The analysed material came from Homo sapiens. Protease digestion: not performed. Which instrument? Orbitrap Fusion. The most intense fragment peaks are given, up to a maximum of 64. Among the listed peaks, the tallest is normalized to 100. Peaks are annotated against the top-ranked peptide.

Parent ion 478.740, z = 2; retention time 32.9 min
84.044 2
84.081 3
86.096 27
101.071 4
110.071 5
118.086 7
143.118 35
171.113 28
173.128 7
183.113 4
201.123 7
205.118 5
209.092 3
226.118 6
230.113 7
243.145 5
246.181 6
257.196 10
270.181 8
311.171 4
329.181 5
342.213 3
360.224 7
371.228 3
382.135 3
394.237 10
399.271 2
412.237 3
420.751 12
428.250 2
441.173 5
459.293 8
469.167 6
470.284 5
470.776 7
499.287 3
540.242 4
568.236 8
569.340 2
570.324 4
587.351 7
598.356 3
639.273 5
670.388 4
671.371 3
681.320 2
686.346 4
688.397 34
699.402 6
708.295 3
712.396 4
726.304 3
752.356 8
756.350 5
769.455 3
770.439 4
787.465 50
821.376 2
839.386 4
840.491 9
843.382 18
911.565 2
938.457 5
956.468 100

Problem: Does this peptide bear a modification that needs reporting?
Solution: No, nothing to report.

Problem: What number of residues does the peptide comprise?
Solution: Number of residues: 9.

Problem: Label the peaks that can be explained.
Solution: 956.468 = prec | 86.096 = imm L/I | 843.382 = y8 | 752.356 = b7 | 118.086 = y1 | 173.128 = a2 | 201.123 = b2 | 756.350 = y7 | 205.118 = y2 | 110.071 = imm H | 839.386 = b8 | 183.113 = b2-H2O | 821.376 = b8-H2O | 681.320 = b6 | 84.044 = imm E-H2O

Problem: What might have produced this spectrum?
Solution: ISEDHVASV
ID confidence: 99%
Likely also present: AVVTQVNKV (2+), giving 171.113 = b2 | 246.181 = y2 | 270.181 = b3 | 360.224 = y3 | 371.228 = b4 | 459.293 = y4 | 499.287 = b5 | 587.351 = y5 | 598.356 = b6 | 688.397 = y6 | 712.396 = b7 | 787.465 = y7 | 840.491 = b8